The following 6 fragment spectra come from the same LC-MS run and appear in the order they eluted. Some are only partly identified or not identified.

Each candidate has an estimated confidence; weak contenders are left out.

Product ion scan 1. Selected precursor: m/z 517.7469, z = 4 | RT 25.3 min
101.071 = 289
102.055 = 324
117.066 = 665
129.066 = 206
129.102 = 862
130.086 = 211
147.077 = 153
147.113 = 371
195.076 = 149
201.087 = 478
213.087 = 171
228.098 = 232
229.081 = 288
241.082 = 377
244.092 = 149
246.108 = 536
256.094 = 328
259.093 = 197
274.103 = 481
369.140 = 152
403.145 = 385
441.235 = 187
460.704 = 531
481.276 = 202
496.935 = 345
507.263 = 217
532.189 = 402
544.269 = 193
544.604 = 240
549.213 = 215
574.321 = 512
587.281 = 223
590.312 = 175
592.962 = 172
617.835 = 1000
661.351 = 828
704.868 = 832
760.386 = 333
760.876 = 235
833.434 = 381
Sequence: (cam)-SEEEQSSSSVKKDETNVK
Estimated confidence: 70%
Next best: SE(cam)EEQSSSSVKKDETNVK (prob. 5%)
Annotation (best match): 147.113 -> y1 | 590.312 -> y5 | 833.434 -> y7 | 574.321 -> y10++ | 617.835 -> y11++ | 661.351 -> y12++ | 441.235 -> y12+++ | 704.868 -> y13++ | 274.103 -> b2 | 403.145 -> b3 | 532.189 -> b4 | 129.102 -> y1-H2O | 130.086 -> y1-NH3 | 760.386 -> y14-NH3++ | 256.094 -> b2-H2O | 117.066 -> a1 | 246.108 -> a2 | 241.082 -> EE-H2O internal | 259.093 -> EE internal | 101.071 -> Q immonium | 102.055 -> E immonium

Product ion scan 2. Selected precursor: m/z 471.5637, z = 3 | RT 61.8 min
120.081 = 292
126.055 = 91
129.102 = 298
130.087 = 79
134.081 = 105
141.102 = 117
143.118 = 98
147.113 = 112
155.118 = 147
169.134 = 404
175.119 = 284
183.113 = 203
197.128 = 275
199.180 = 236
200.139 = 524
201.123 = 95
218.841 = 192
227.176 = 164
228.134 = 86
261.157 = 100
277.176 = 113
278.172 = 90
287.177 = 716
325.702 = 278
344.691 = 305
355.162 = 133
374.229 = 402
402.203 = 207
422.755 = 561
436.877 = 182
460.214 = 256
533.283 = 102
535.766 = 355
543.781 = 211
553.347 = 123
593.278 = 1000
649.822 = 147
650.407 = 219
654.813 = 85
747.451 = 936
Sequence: NLDD(-h2o)GIDDERLR
Estimated confidence: 75%
Next best: NLDDGID(-h2o)DERLR (prob. 10%)
Annotation (best match): 175.119 -> y1 | 287.177 -> y4++ | 344.691 -> y5++ | 402.203 -> y6++ | 535.766 -> y9++ | 593.278 -> y10++ | 649.822 -> y11++ | 228.134 -> b2 | 278.172 -> y4-H2O++ | 200.139 -> a2

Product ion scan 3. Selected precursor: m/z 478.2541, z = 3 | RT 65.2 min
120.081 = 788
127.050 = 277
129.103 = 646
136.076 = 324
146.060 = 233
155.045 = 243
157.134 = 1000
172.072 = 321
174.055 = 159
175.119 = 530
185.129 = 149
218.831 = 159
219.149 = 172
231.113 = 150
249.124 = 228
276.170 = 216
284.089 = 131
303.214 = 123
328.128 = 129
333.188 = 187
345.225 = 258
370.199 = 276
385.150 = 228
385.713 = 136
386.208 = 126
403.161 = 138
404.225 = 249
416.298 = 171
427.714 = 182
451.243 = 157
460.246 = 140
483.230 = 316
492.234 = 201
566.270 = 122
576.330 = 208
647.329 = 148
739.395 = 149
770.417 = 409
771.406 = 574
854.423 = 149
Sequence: VFDGIPPPYD(cam)KK
Estimated confidence: 25%
Annotation: 451.243 -> y7++ | 129.103 -> y1-H2O | 219.149 -> a2 | 120.081 -> F immonium | 136.076 -> Y immonium

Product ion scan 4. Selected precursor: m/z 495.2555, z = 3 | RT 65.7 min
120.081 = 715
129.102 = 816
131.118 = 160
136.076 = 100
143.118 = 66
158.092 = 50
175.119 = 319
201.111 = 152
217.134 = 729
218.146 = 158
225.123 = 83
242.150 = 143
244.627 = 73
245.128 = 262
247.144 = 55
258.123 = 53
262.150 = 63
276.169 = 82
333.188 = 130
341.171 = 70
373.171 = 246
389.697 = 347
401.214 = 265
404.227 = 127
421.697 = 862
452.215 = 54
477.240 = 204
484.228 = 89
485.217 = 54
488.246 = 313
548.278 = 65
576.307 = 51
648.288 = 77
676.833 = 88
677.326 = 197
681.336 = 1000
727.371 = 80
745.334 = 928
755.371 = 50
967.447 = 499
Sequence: IQFKPDD(-h2o)GISPER
Estimated confidence: 70%
Next best: IQFKPD(-h2o)DGISPER (prob. 15%)
Annotation (best match): 175.119 -> y1 | 401.214 -> y3 | 201.111 -> y3++ | 488.246 -> y4 | 244.627 -> y4++ | 755.371 -> y7 | 967.447 -> y9 | 484.228 -> y9++ | 548.278 -> y10++ | 242.150 -> b2 | 158.092 -> y1-NH3 | 676.833 -> y12-H2O++ | 677.326 -> y12-NH3++ | 225.123 -> b2-NH3 | 404.227 -> QFK internal | 120.081 -> F immonium

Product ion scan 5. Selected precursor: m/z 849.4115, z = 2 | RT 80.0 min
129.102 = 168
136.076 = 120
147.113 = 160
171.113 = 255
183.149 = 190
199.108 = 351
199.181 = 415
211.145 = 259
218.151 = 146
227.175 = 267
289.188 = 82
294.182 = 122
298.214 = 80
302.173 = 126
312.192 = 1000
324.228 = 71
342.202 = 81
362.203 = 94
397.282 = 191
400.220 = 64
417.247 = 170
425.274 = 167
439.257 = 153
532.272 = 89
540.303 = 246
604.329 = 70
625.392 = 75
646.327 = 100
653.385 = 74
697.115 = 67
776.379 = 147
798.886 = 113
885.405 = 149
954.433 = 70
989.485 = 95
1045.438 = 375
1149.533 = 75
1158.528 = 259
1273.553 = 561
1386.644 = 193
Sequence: TPLIDLC(cam)D(-h2o)GQADQAAK
Estimated confidence: 80%
Annotation: 147.113 -> y1 | 218.151 -> y2 | 289.188 -> y3 | 417.247 -> y4 | 532.272 -> y5 | 885.405 -> y9 | 1045.438 -> y10 | 1158.528 -> y11 | 1273.553 -> y12 | 1386.644 -> y13 | 798.886 -> y15++ | 199.108 -> b2 | 312.192 -> b3 | 425.274 -> b4 | 540.303 -> b5 | 653.385 -> b6 | 129.102 -> y1-H2O | 400.220 -> y4-NH3 | 294.182 -> b3-H2O | 1149.533 -> b11-NH3 | 171.113 -> a2 | 397.282 -> a4 | 625.392 -> a6 | 183.149 -> PL-CO internal | 199.181 -> LI-CO internal | 211.145 -> PL internal | 227.175 -> LI internal | 324.228 -> PLI internal | 342.202 -> LID internal | 439.257 -> PLID internal

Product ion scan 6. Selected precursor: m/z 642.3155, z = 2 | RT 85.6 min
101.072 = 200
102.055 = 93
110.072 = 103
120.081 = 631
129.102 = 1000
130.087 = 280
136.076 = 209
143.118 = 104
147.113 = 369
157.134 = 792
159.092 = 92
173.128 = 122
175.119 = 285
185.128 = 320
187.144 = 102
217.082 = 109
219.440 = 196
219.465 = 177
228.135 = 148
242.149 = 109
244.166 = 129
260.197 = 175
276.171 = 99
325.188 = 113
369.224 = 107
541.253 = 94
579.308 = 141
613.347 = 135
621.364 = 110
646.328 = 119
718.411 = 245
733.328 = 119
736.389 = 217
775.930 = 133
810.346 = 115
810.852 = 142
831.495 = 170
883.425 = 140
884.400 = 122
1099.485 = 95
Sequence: ALDTM(ox)N(deam)FDVIK
Estimated confidence: 99%
Annotation: 147.113 -> y1 | 260.197 -> y2 | 621.364 -> y5 | 736.389 -> y6 | 883.425 -> y7 | 185.128 -> b2 | 129.102 -> y1-H2O | 130.087 -> y1-NH3 | 541.253 -> y9-H2O++ | 157.134 -> a2 | 217.082 -> DT internal | 120.081 -> F immonium

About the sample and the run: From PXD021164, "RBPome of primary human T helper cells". The sample derives from Homo sapiens. Sample conditions: material: CD4+ T helper cells (TH0 culture); treatment: UV crosslinking; extract: oligo-dT RNA interactome capture eluate, RNase treated. The digestion used trypsin. Measured on Q Exactive HF (HCD).